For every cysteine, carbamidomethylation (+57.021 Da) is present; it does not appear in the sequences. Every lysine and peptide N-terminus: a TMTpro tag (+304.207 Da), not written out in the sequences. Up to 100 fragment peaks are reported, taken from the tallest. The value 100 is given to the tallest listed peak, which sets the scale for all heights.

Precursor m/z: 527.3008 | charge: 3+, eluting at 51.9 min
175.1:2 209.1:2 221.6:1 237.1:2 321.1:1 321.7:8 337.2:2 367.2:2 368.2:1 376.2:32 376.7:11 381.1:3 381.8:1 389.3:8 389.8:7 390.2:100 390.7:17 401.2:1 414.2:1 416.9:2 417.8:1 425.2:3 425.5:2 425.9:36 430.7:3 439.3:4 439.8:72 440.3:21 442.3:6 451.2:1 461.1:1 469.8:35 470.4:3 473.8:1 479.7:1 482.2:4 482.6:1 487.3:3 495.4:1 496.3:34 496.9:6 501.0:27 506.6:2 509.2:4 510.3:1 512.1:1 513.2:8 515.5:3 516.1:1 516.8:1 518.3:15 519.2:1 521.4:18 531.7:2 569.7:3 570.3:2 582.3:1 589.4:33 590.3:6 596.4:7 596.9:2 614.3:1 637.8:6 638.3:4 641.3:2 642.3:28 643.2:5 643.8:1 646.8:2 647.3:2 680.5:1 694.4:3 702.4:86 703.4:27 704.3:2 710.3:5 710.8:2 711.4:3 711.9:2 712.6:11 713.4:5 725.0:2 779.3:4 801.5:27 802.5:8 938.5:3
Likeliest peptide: HAEHVLAETLR
Match probability: 99%
Runners-up: n/a
Modified residues: only the fixed ones
Calculated monoisotopic mass: 1578.8803 Da
Bonds covered: 9 of 10
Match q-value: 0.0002
From protein: L-fuco-beta-pyranose dehydrogenase (KY5_4577c, A0A291QDR6)
Position in protein: 158-168
Neutral mass: 1578.881 Da
Order not fixed by the main ion series: L10-R11
Annotation: 389.3 is y3 +TLR | 518.3 is y4 +E | 589.4 is y5 +A | 702.4 is y6 +L | 801.5 is y7 +V | 938.5 is y8 +H | 469.8 is y8++ | 569.7 is y10++ +AE | 442.3 is b1 +H | 513.2 is b2 +A | 642.3 is b3 +E | 321.7 is b3++ | 779.3 is b4 +H | 390.2 is b4++ | 439.8 is b5++ +V | 496.3 is b6++ +L | 596.4 is b8++ +AE | 646.8 is b9++ +T | 430.7 is b5-H2O++ | 487.3 is b6-H2O++ | 637.8 is b9-H2O++ | 521.4 is precursor-H2O+++ | 519.2 is y4 iso1 | 590.3 is y5 iso1 | 643.2 is b3 iso1 | 802.5 is y7 iso1

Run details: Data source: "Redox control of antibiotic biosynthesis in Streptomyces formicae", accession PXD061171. Source species: Streptomyces formicae. Conditions of this sample: material: whole-cell biomass; medium: SFM agar; time: 5 days growth. Proteins were subjected to digestion with trypsin. Tandem mass spectra were obtained on Orbitrap Eclipse by means of CID fragmentation. MS2 resolution: low (0.5 m/z tolerance).